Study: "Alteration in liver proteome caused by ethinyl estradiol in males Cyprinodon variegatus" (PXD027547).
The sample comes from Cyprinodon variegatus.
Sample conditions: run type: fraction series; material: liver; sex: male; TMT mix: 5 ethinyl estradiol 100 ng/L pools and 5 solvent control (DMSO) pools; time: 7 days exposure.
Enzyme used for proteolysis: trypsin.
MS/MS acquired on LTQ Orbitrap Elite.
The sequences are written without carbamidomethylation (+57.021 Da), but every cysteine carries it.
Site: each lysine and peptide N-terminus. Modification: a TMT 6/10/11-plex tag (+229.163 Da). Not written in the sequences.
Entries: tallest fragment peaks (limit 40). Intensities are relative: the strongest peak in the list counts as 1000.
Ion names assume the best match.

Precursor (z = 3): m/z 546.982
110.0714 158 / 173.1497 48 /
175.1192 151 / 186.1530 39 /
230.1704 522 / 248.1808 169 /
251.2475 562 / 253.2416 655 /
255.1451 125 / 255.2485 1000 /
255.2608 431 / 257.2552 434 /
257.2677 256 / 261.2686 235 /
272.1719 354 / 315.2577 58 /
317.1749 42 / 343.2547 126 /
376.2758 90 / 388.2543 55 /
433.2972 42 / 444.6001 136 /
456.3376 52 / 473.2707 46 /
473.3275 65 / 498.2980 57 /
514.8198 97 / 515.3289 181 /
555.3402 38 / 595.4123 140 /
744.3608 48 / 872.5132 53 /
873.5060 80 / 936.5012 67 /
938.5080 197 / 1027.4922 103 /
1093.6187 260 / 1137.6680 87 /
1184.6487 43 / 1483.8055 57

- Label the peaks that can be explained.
  y(1) 175.12; y(2) 272.17; y(6) 744.36; y(8) 1027.49; b(1) 343.25; b(2) 456.34; b(7) 1137.67; y(2)-NH3 255.15; b(3)-NH3 595.41; a(1) 315.26; cleaved tag 230.17

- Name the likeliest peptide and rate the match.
  1. ILRPWQNTEPR (99%)

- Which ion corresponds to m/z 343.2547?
  Peak m/z 343.2547 -> b(1): the first residue (I), charge 1+.

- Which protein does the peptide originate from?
  Branchpoint-bridging protein (A0A3Q2DL79), residues 338 to 348; number of other genes with the same peptide: 1.

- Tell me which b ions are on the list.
  b1, b2 and b7.